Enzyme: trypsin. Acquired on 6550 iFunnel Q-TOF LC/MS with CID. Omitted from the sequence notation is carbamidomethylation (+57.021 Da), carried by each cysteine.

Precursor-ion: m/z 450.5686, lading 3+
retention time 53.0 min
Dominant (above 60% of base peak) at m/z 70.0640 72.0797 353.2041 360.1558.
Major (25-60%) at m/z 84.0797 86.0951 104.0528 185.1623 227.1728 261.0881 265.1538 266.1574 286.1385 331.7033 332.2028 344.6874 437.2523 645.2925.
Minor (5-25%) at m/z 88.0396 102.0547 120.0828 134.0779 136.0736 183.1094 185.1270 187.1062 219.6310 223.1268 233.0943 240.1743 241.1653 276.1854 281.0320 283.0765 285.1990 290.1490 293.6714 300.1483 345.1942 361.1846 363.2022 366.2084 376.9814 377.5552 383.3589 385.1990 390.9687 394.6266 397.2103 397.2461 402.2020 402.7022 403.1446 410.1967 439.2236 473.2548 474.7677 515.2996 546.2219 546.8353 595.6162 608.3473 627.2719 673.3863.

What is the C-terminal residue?
That is arginine (R).

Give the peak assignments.
437.25 = y3+ | 608.35 = y4+ | 353.20 = y5++ | 439.22 = y7++ | 261.09 = b2+ | 360.16 = b3+ | 645.29 = b6+ | 344.69 = y5-NH3++ | 402.20 = y6-NH3++ | 627.27 = b6-H2O+ | 233.09 = a2+ | 286.14 = internal IGD | 70.06 = immonium P | 72.08 = immonium V | 86.10 = immonium L/I | 88.04 = immonium D | 102.05 = immonium E | 104.05 = immonium M | 136.07 = immonium Y

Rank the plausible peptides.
{"MEVIGDPK(+43.01)YVR": "90%"}

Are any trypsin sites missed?
None present.

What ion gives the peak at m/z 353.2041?
The signal at m/z 353.2041 corresponds to y5++, namely the last 5 residues (PKYVR), charge 2+.